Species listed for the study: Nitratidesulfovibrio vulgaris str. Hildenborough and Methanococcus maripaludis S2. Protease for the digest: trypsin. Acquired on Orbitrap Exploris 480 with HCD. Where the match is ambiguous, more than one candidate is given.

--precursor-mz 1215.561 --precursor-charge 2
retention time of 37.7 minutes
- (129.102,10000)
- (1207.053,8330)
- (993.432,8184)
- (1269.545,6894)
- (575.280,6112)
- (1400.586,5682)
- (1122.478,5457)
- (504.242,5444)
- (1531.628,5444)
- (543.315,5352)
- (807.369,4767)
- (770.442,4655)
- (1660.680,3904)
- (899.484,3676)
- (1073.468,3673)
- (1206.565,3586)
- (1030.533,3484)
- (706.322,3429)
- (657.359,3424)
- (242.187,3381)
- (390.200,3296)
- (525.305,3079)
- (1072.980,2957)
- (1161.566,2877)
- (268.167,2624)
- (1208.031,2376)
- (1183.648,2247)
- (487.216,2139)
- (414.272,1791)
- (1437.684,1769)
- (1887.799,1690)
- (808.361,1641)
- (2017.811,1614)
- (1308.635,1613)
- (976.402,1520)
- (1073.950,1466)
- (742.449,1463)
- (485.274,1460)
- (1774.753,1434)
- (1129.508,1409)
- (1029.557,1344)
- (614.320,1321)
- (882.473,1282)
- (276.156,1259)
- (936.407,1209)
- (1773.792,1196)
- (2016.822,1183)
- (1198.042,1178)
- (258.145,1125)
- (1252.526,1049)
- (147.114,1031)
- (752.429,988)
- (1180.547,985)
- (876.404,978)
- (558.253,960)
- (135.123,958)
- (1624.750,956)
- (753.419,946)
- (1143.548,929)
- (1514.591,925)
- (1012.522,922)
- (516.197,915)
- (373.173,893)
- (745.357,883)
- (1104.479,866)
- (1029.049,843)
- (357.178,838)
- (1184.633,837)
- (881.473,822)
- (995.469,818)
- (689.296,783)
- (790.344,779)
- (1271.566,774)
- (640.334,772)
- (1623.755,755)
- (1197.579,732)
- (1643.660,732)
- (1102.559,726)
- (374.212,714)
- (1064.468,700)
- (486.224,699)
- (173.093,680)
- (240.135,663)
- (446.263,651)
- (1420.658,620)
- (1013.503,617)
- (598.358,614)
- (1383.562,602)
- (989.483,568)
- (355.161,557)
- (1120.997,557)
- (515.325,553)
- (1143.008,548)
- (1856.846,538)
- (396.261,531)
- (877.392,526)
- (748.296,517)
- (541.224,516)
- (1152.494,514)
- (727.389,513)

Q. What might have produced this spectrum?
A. ATLKENLEMMFEGETMANNEK (0.99)

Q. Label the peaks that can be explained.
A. 129.102 [y(1)-H2O], 147.114 [y(1)], 173.093 [b(2)], 242.187 [int(LK)], 258.145 [y(2)-H2O], 268.167 [b(3)-H2O], 276.156 [y(2)], 357.178 [int(ENL)], 373.173 [y(3)-NH3], 390.200 [y(3)], 396.261 [b(4)-H2O], 414.272 [b(4)], 485.274 [int(LKEN)], 486.224 [int(ENLE)], 487.216 [y(4)-NH3], 504.242 [y(4)], 525.305 [b(5)-H2O], 543.315 [b(5)], 558.253 [y(5)-NH3], 575.280 [y(5)], 640.334 [b(6)-NH3], 657.359 [b(6)], 689.296 [y(6)-NH3], 706.322 [y(6)], 742.449 [a(7)], 752.429 [b(7)-H2O], 753.419 [b(7)-NH3], 770.442 [b(7)], 790.344 [y(7)-NH3], 807.369 [y(7)], 881.473 [b(8)-H2O], 899.484 [b(8)], 936.407 [y(8)], 976.402 [y(9)-NH3], 993.432 [y(9)], 1012.522 [b(9)-H2O], 1013.503 [b(9)-NH3], 1030.533 [b(9)], 1064.468 [y(18)-NH3++], 1072.980 [y(18)++], 1120.997 [y(19)-NH3++], 1122.478 [y(10)], 1129.508 [y(19)++], 1143.548 [b(10)-H2O], 1161.566 [b(10)], 1207.053 [prec-NH3++], 1252.526 [y(11)-NH3], 1269.545 [y(11)], 1308.635 [b(11)], 1383.562 [y(12)-NH3], 1400.586 [y(12)], 1420.658 [b(12)-NH3], 1437.684 [b(12)], 1514.591 [y(13)-NH3], 1531.628 [y(13)], 1623.755 [b(14)], 1624.750 [b(14) isotope], 1660.680 [y(14)], 1887.799 [y(16)]

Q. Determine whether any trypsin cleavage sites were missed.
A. 1: after K4.